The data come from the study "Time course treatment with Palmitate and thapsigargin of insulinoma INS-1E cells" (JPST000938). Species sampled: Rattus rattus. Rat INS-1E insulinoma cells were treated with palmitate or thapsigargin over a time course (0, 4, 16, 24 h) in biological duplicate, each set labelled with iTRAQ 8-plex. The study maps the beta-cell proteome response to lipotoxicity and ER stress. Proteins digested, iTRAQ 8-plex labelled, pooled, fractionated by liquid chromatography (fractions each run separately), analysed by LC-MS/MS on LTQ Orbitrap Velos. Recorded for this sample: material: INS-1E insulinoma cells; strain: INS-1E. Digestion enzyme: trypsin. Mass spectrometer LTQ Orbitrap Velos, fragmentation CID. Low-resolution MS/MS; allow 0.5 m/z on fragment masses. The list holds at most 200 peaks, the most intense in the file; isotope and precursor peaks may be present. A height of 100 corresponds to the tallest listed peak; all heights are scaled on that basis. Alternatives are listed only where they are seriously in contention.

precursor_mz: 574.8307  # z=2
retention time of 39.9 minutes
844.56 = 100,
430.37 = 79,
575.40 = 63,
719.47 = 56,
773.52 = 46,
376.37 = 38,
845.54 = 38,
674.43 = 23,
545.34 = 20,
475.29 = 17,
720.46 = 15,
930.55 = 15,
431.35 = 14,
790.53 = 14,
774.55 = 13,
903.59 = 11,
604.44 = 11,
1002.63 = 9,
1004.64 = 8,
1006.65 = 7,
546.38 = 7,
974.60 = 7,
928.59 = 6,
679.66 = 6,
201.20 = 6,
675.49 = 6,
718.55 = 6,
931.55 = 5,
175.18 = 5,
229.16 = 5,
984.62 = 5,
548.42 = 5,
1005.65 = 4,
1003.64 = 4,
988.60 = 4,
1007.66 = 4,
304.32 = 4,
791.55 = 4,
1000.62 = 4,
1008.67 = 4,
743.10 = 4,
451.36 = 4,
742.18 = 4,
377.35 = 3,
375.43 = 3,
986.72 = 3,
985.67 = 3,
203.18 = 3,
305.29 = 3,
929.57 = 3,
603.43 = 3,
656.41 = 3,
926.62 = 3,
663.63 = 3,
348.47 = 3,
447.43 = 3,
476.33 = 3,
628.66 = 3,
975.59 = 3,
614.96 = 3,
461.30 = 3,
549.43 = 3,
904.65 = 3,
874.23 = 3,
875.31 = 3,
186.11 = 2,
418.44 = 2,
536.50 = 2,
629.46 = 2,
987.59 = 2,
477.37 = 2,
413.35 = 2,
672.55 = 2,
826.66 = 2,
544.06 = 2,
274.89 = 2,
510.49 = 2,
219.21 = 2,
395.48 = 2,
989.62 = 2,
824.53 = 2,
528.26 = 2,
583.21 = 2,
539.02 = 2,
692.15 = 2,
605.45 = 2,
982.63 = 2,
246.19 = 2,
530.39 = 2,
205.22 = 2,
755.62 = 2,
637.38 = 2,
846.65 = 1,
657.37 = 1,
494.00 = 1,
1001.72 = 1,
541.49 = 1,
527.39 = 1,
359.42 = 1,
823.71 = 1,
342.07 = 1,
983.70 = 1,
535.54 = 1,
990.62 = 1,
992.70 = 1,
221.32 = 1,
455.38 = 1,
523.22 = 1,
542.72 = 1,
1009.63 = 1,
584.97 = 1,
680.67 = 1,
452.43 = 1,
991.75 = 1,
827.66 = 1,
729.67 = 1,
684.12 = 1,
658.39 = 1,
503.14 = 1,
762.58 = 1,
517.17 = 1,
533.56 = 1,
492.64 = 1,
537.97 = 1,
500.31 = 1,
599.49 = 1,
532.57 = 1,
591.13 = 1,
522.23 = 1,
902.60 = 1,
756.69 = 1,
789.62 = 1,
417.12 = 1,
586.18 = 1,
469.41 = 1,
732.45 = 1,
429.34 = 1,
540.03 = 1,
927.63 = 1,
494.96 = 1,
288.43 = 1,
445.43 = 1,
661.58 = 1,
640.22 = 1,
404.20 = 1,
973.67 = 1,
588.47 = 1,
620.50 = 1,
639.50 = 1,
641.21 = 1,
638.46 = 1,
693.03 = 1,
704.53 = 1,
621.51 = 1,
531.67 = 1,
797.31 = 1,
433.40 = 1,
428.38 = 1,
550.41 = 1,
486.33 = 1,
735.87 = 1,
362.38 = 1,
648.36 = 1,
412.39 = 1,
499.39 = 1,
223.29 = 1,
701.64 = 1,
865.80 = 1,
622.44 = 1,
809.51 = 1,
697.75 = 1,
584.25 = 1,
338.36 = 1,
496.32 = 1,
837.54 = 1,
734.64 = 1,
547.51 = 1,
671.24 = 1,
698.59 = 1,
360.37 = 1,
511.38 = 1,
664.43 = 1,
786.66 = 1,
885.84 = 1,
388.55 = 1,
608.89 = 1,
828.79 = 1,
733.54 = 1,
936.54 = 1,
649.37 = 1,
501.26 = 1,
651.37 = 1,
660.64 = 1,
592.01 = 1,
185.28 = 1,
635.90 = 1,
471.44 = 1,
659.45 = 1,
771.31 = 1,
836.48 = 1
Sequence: (+304.21)-AVEDAIAR (confident)
Modifications: an iTRAQ 8-plex tag on the N-terminus
Precursor mass error: -3.1 ppm
Intensity explained: 45%
Precursor neutral mass: 1147.647 Da
Marked peaks: 430.37 y4+; 719.47 b4+; 773.52 y7+; 376.37 b1+; 674.43 y6+; 545.34 y5+; 475.29 b2+; 720.46 b4+ 13C; 431.35 y4+ 13C; 790.53 b5+; 774.55 y7+ 13C; 903.59 b6+; 604.44 b3+; 546.38 y5+ 13C; 974.60 b7+; 675.49 y6+ 13C; 175.18 y1+; 229.16 y2-NH3+; 791.55 b5+ 13C; 377.35 b1+ 13C; 656.41 y6-H2O+; 447.43 a2+; 476.33 b2+ 13C; 975.59 b7+ 13C; 904.65 b6+ 13C; 413.35 y4-NH3+; 605.45 b3+ 13C; 657.37 y6-H2O+ 13C